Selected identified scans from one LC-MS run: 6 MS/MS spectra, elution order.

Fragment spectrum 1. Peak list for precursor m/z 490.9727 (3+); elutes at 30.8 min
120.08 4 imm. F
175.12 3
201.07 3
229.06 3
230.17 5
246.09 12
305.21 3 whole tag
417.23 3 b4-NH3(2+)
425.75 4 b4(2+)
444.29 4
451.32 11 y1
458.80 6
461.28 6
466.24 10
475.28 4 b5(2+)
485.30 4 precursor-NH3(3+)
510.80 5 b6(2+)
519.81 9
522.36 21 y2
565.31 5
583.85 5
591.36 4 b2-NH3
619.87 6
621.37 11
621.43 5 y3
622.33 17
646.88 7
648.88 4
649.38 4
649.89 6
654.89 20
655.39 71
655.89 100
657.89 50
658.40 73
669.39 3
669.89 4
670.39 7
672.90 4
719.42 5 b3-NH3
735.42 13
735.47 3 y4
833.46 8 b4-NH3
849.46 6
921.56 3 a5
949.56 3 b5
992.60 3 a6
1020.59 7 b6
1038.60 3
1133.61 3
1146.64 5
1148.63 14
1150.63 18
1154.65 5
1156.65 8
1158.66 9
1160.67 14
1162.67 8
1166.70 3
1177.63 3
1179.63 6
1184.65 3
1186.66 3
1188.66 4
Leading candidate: (tmtpro)-RFQNVAK(tmtpro) - 0.90
Formula: C54[13C]14H113N15[15N]4O16 | Calculated monoisotopic mass: 1469.8964 Da | Taxon: Mus musculus

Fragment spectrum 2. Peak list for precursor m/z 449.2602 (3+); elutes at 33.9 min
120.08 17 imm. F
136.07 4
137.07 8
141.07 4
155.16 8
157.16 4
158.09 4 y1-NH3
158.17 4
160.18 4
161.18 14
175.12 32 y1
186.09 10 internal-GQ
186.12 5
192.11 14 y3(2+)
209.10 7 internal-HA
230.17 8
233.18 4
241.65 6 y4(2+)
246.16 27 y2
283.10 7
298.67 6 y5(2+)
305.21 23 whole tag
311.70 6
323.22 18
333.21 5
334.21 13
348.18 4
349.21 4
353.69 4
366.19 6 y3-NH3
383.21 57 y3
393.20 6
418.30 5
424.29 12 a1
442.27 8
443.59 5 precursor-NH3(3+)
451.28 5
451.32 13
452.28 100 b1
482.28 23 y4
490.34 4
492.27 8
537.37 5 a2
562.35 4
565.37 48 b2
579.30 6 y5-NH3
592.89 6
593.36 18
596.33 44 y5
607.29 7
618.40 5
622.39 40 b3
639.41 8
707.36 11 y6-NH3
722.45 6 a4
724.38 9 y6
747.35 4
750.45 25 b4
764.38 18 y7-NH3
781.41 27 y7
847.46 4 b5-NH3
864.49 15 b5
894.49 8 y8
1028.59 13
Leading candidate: (tmtpro)-FLGQNVHAR - 0.99
Formula: C54[13C]7H97N17[15N]2O15 | Calculated monoisotopic mass: 1344.7587 Da | Taxon: Mus musculus

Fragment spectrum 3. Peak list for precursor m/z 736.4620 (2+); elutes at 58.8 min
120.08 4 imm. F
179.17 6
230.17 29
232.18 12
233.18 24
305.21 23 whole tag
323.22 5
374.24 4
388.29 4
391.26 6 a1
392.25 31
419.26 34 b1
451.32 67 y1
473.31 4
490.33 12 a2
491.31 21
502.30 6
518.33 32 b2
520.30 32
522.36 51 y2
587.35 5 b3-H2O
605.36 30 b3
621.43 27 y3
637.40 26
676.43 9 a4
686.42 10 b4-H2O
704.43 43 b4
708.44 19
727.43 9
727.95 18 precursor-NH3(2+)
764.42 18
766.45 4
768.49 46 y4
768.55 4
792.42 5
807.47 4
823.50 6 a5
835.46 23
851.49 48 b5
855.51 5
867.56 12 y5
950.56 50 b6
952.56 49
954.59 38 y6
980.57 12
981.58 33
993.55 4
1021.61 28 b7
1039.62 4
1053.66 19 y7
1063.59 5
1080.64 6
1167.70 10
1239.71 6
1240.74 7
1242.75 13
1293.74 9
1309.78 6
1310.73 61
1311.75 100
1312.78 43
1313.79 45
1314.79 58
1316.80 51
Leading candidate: (tmtpro)-NVSVFVAK(tmtpro) - 0.99
Formula: C56[13C]14H116N12[15N]4O17 | Calculated monoisotopic mass: 1470.9055 Da | Taxon: Mus musculus

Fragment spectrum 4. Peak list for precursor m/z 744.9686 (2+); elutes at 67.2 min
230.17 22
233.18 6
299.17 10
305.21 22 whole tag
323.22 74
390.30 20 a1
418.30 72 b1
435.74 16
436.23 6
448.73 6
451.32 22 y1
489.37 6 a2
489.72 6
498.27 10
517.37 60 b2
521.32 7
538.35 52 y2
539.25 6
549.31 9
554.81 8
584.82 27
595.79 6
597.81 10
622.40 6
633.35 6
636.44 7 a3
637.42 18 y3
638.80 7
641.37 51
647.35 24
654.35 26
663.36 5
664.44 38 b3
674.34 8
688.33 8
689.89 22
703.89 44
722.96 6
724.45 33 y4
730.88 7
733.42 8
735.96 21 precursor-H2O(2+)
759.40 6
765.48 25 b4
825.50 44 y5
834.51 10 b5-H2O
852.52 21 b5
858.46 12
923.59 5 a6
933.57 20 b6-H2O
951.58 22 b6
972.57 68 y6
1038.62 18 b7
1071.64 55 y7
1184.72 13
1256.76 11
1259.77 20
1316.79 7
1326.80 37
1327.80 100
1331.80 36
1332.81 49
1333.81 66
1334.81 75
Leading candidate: (tmtpro)-LVFTSVSK(tmtpro) - 0.99
Formula: C57[13C]14H119N11[15N]4O18 | Calculated monoisotopic mass: 1487.9209 Da | Taxon: Mus musculus

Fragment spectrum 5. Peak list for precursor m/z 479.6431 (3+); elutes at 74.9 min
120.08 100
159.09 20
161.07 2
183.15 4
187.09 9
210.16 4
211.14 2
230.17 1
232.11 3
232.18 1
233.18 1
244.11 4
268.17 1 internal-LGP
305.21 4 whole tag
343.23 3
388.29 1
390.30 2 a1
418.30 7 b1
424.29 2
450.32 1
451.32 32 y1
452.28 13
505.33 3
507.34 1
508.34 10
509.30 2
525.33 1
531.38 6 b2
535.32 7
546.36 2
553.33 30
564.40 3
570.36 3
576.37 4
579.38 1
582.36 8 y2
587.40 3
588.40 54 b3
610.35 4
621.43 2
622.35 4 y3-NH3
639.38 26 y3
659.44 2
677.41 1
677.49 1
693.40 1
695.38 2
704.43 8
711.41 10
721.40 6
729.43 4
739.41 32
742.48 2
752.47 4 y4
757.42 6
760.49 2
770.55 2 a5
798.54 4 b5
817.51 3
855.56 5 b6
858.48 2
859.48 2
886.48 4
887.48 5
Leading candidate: (tmtpro)-LLGPLGMK(tmtpro) - 0.99
Formula: C54[13C]14H119N11[15N]4O15S | Calculated monoisotopic mass: 1435.9082 Da | Taxon: Mus musculus

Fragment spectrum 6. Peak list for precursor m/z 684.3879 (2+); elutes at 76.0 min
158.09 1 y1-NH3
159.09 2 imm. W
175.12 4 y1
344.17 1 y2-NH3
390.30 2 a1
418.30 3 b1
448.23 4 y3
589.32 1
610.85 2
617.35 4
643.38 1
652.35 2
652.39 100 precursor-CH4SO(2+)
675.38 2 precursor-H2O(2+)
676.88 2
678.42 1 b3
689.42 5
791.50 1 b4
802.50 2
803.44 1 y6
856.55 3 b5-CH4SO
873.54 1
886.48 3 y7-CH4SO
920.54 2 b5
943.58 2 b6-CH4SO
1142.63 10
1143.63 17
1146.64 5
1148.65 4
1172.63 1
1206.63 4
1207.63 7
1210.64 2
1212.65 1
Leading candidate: (tmtpro)-LM(ox)LLESWR - 0.90
Formula: C56[13C]7H103N13[15N]2O16S | Calculated monoisotopic mass: 1366.7603 Da | Taxon: Mus musculus

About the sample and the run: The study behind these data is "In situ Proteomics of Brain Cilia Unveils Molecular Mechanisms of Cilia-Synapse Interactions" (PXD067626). The sample was prepared from Mus musculus. Proximity biotinylation with an Arl13b-TurboID knock-in mouse was used to map the proteome of primary cilia in brain and compare it with kidney cilia. Streptavidin-enriched biotinylated proteins from TurboID and control tissues were quantified by multiplexed TMTpro proteomics after high-pH fractionation. Sample details: extract: streptavidin-enriched biotinylated proteins; fraction: fraction 11. The sample was digested using trypsin. Fragmentation was done with HCD.